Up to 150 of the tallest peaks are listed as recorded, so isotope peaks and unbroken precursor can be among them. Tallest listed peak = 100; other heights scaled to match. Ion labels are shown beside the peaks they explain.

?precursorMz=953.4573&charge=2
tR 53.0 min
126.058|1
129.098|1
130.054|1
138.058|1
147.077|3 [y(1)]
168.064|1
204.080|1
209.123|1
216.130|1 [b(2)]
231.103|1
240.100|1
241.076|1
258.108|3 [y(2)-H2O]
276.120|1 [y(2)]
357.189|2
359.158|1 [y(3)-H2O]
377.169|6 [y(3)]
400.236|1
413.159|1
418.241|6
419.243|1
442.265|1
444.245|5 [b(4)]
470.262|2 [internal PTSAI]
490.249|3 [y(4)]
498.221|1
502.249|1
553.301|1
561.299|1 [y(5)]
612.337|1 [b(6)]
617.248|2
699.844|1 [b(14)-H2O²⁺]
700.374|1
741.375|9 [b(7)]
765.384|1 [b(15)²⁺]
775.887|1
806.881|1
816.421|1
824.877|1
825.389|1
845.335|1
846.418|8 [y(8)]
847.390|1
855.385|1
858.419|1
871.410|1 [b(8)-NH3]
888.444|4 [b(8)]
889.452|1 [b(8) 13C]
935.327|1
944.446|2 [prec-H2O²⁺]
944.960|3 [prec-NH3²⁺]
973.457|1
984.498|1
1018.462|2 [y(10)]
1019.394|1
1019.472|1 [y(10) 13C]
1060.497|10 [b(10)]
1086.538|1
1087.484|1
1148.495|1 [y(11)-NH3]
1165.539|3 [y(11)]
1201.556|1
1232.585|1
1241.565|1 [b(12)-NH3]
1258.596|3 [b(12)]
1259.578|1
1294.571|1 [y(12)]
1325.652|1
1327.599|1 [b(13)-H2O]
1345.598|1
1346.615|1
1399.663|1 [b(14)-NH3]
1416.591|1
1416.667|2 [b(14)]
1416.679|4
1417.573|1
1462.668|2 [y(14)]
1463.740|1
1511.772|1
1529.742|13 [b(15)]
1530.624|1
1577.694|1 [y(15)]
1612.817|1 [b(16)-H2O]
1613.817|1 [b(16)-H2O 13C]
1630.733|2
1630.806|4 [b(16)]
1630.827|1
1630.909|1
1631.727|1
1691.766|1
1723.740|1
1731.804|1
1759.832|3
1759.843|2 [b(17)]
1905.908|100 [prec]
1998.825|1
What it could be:
1. SKLDPAEFGDPTSAITEQ | high, 99%
Formula: C82H128N20O32; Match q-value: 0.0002; Specificity: one end was not made by the enzyme

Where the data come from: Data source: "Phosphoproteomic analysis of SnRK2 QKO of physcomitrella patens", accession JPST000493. Conditions of this sample: organism: Physcomitrella patens. Protease used: trypsin. Instrument: TripleTOF 5600.